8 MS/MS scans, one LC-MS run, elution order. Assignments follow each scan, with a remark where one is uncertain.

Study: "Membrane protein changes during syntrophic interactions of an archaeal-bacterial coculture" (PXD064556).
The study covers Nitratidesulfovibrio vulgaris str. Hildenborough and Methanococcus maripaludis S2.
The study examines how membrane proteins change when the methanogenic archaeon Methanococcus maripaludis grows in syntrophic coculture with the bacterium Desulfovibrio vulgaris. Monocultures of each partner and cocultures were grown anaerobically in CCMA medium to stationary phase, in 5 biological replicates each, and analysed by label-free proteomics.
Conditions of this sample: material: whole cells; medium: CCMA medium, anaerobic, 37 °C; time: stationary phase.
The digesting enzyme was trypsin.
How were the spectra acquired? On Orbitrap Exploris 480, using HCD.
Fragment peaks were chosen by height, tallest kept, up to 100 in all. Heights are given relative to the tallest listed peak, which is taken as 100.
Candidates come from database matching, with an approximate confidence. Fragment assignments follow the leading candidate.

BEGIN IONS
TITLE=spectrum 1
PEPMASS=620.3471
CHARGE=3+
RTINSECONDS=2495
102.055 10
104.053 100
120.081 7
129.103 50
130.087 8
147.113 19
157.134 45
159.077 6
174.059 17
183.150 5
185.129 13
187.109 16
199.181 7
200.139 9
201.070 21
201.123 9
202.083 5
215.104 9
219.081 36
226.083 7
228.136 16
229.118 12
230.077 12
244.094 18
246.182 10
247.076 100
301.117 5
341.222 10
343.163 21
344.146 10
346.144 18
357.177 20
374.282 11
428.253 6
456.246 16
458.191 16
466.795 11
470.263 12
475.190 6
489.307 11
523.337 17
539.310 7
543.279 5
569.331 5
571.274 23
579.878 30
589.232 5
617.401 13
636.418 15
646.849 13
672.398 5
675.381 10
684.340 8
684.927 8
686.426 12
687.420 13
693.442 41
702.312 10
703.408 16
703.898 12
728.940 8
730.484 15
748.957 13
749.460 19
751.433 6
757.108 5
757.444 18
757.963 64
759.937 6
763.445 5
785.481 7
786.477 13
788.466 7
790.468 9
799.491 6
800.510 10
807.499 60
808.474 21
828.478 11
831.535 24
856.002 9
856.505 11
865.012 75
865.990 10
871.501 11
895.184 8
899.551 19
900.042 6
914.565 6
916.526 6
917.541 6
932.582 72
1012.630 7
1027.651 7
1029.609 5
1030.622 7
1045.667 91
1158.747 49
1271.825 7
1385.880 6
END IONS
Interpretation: no reliable match

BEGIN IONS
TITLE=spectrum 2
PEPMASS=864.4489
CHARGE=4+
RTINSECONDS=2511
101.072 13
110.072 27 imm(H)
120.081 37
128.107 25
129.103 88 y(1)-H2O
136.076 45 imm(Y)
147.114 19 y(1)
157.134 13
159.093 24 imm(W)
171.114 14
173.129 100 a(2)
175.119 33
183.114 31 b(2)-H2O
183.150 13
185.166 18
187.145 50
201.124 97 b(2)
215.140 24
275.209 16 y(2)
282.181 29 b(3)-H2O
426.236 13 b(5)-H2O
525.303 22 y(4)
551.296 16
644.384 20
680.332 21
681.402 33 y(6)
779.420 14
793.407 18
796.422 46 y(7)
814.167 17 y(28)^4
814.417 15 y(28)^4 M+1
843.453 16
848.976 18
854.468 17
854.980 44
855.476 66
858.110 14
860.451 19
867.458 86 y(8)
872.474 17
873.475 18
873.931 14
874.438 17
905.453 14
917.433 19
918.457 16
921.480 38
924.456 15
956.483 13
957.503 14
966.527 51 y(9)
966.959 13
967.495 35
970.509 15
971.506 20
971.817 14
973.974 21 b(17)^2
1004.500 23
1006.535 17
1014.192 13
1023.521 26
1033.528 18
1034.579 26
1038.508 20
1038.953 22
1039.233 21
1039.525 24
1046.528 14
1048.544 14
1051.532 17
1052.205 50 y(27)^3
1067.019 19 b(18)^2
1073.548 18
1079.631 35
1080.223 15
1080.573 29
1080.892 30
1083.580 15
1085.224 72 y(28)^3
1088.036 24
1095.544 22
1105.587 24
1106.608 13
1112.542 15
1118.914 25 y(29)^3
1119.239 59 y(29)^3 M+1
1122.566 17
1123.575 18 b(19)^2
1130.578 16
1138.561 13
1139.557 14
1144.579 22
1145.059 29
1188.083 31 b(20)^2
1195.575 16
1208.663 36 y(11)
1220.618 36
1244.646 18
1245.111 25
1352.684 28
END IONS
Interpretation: VTVGSVAHPM(ox)EEKHWIEWIELVADGVSYKK selected as M+1 - 30% / VTVGSVAHPMEEKHW(ox)IEWIELVADGVSYKK selected as M+1 - 20% / VTVGSVAH(ox)PMEEKHWIEWIELVADGVSYKK selected as M+1 - 15% / VTVGSVAHPMEEKH(ox)WIEWIELVADGVSYKK selected as M+1 - 15%
Same sequence; the site is what is uncertain.

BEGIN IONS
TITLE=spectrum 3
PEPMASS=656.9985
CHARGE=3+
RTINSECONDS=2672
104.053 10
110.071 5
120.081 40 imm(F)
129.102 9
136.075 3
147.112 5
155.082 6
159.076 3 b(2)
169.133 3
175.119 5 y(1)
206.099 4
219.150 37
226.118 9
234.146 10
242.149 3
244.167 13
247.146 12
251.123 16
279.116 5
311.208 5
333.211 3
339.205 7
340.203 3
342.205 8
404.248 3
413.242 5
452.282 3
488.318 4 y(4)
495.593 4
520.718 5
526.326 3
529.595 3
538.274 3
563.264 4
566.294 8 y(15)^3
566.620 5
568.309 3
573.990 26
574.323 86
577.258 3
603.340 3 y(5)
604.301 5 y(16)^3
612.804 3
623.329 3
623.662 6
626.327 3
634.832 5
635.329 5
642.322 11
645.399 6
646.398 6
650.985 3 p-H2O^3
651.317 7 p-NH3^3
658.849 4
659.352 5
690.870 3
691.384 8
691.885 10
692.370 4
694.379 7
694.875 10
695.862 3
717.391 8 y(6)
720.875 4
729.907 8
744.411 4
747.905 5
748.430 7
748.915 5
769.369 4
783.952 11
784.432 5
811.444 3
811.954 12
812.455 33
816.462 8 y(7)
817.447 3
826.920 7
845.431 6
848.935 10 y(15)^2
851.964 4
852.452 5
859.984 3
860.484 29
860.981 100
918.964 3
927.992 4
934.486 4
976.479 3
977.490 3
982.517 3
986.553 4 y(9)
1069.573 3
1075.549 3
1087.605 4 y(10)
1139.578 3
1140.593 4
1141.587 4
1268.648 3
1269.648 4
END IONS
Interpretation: TGNPDFIVTGIVNDVTLR + a calcium ion in place of two protons (+37.947 Da) (site open) - 40%

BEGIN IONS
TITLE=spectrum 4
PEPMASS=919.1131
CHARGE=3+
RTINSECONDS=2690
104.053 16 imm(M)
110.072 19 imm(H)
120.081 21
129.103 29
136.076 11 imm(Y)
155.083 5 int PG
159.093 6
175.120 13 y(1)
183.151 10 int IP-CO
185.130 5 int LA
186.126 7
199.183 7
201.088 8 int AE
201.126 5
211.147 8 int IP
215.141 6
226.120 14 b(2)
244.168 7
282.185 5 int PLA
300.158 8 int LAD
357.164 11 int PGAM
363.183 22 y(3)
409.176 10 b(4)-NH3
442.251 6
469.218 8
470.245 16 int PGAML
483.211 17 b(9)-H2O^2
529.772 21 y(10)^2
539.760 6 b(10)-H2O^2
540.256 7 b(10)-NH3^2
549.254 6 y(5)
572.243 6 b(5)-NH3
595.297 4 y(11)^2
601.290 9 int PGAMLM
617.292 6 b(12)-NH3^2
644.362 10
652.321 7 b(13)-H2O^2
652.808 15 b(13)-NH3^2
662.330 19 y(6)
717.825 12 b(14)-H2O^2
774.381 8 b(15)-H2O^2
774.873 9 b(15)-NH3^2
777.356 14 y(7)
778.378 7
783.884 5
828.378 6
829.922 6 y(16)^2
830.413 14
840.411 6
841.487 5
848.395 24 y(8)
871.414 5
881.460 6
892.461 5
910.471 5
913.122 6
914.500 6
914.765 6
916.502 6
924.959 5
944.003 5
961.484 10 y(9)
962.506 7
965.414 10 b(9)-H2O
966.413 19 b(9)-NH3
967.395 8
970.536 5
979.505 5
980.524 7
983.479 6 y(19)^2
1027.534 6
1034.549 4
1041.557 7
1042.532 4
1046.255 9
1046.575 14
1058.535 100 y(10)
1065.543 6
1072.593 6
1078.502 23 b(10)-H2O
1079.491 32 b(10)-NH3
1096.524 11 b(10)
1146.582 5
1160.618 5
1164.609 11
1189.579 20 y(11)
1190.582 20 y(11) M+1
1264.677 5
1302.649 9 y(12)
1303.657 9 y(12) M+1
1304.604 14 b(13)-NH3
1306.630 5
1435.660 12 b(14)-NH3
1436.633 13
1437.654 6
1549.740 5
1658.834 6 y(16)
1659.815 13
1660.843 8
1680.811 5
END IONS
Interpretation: QPAEYAEGHIPGAMLMPLADLADGMR selected as M+1 - 99%

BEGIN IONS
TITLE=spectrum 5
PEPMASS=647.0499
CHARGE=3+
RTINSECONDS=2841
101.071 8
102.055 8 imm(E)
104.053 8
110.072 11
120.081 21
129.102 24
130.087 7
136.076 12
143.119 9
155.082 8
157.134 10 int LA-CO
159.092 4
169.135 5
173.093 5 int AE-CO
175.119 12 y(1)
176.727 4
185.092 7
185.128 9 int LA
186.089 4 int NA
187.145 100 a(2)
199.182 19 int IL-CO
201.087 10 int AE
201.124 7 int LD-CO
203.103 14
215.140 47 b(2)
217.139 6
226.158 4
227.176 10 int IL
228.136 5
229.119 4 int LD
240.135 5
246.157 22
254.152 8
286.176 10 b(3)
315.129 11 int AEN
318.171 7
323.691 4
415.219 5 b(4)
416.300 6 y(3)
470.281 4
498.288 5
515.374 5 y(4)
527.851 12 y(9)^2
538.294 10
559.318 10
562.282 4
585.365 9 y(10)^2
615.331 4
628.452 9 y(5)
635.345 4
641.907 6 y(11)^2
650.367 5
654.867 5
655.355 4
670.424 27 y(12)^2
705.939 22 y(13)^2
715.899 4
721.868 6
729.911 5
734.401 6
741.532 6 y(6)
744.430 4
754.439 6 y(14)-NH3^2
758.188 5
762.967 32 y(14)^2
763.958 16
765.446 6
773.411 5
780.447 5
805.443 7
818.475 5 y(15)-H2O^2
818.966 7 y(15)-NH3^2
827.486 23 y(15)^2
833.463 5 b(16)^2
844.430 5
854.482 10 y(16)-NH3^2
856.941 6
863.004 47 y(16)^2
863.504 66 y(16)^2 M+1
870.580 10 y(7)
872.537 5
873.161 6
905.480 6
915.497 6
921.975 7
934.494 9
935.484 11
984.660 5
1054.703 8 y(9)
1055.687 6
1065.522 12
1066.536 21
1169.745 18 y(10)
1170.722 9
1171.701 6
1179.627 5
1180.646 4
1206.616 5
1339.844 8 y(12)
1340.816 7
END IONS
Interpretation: TLAENAGLDAIEILVK(me)VR - 90%

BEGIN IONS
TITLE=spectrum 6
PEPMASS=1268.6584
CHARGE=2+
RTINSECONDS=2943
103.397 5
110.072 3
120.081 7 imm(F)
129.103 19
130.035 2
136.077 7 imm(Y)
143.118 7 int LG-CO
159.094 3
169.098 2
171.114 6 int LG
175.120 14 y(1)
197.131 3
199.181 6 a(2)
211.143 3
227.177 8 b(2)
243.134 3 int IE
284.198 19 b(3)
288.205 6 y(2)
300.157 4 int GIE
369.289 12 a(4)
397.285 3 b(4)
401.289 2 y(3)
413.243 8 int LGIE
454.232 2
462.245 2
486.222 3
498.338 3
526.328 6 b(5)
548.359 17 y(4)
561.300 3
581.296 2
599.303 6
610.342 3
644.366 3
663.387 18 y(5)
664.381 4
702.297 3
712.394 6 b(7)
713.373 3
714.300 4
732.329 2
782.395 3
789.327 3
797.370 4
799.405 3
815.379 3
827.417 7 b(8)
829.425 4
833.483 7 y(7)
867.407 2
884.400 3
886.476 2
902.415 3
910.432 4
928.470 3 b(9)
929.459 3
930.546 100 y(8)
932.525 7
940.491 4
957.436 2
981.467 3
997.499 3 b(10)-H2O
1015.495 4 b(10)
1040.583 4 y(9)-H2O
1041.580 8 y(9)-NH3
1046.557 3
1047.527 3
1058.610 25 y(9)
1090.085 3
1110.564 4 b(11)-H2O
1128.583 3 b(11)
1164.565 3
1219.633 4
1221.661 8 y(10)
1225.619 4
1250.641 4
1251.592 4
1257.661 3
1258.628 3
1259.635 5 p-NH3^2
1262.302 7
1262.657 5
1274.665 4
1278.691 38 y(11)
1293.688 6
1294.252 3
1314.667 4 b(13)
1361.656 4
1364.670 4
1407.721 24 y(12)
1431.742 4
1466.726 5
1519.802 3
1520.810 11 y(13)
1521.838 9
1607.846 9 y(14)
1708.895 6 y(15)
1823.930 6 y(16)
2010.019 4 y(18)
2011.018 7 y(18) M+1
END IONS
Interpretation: LLGIEGEDTSLEGYQPGIDFLLR selected as M+1 - 99%

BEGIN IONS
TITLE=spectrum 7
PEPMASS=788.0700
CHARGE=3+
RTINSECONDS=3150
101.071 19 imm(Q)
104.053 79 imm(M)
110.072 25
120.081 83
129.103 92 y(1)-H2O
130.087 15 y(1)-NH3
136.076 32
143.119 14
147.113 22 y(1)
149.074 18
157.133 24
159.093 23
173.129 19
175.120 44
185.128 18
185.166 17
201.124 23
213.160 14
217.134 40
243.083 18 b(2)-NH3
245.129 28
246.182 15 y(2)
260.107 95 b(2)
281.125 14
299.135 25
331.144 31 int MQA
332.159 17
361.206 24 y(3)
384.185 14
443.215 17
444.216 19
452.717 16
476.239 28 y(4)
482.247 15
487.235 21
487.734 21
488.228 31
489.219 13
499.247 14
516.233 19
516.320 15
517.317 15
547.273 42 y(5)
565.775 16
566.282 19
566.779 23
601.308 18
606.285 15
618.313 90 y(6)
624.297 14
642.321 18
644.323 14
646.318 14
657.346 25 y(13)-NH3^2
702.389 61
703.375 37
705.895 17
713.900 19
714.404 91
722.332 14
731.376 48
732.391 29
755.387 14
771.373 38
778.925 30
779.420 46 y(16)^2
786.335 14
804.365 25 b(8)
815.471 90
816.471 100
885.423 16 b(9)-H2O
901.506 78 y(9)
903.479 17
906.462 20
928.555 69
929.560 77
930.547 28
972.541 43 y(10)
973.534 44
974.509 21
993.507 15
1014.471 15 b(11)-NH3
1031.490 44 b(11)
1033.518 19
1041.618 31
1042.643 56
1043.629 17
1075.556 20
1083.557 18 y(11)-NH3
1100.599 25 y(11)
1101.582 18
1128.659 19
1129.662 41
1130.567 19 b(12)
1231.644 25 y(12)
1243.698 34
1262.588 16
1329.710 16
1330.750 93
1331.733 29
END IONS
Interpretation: MQLDGGTTVAGVMQALGIAADDVK selected as M+1 - 99%

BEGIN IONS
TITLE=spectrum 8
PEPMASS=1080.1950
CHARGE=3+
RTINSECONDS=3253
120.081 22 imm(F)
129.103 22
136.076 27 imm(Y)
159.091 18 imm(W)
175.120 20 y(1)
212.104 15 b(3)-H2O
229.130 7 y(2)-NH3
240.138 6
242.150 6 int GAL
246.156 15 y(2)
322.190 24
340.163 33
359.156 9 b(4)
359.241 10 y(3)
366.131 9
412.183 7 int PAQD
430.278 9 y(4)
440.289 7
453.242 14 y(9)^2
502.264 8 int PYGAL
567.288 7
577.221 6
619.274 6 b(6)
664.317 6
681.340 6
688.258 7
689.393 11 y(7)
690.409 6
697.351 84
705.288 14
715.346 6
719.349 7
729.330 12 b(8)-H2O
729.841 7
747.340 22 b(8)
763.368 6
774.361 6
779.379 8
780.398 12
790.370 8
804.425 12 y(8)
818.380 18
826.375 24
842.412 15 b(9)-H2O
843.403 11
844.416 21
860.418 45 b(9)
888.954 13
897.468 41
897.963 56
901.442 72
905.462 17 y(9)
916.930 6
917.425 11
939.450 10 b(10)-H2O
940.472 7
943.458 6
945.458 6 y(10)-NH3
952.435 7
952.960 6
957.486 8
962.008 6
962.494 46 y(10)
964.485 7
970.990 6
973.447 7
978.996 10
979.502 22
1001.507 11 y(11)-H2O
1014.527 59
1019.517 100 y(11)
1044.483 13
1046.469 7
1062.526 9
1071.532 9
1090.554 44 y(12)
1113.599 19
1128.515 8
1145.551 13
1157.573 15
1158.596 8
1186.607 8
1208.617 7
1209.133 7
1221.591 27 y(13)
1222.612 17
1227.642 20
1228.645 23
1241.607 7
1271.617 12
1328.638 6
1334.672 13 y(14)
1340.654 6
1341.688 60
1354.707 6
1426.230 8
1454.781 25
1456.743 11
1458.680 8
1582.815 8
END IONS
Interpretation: AASEPYGALPAQDWVEFALMAGGTDTSAAIAR selected as M+1 - 60% / AASEPYGALPAQ(deam)DWVEFALMAGGTDTSAAIAR - 40%
Either deamidation, or the instrument picked a heavier isotope.